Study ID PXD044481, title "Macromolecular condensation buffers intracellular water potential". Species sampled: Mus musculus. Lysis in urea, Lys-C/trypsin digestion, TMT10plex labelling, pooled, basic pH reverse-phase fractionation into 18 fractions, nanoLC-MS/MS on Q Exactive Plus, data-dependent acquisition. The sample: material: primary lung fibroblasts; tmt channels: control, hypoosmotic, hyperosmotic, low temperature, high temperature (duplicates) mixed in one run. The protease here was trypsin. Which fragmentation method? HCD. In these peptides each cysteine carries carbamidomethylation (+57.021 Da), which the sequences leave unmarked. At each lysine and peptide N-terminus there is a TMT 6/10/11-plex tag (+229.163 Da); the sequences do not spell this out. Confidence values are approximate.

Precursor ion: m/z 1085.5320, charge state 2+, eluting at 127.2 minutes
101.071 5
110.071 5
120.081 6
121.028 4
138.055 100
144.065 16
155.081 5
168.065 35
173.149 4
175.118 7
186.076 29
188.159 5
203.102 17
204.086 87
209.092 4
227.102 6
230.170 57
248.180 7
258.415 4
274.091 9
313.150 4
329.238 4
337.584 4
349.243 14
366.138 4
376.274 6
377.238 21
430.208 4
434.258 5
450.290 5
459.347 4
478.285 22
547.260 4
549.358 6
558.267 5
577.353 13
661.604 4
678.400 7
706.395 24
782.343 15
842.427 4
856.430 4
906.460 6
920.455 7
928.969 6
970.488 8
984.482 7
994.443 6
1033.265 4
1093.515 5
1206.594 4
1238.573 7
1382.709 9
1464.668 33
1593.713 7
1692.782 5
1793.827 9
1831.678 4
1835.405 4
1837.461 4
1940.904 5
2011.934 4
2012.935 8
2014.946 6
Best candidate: no peptide assigned